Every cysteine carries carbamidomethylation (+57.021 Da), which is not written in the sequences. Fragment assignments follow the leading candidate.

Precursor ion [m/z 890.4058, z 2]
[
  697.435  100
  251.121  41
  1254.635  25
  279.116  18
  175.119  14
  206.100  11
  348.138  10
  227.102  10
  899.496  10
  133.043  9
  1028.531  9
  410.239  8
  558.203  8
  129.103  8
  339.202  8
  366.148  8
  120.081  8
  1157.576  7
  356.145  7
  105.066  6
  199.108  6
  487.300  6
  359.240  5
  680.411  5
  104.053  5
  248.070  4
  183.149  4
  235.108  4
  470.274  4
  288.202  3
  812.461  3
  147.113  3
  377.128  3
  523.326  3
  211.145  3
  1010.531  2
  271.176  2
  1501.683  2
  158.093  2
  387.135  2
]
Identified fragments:
175.12 y1
288.20 y2
359.24 y3
487.30 y4
697.44 y6
812.46 y7
899.50 y8
1028.53 y9
1157.58 y10
1254.64 y11
1501.68 y13
279.12 b2
366.15 b3
158.09 y1-NH3
271.18 y2-NH3
470.27 y4-NH3
680.41 y6-NH3
1010.53 y9-H2O
348.14 b3-H2O
251.12 a2
183.15 internal PI-CO
199.11 internal PE-CO
211.15 internal PI
227.10 internal PE
235.11 internal FS
248.07 internal SC
339.20 internal PIQ
356.15 internal PEE
387.14 internal CPE
410.24 internal PIQA
523.33 internal PIQAL
558.20 internal PEESD
104.05 imm. M
120.08 imm. F
133.04 imm. C(cam)
Suggested sequence: MFSCPEESDPIQALR [99%]
Elemental formula: C75H118N20O26S2
Theoretical neutral mass: 1778.7968 Da
Error: +0.2 ppm
Explained intensity: 92%
Measured neutral mass: 1778.797 Da
Residues whose order the peaks leave open: M1-F2, P10-I11

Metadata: Sample conditions: run type: standard. Precursor fragmentation: HCD. Source: synthetic peptides.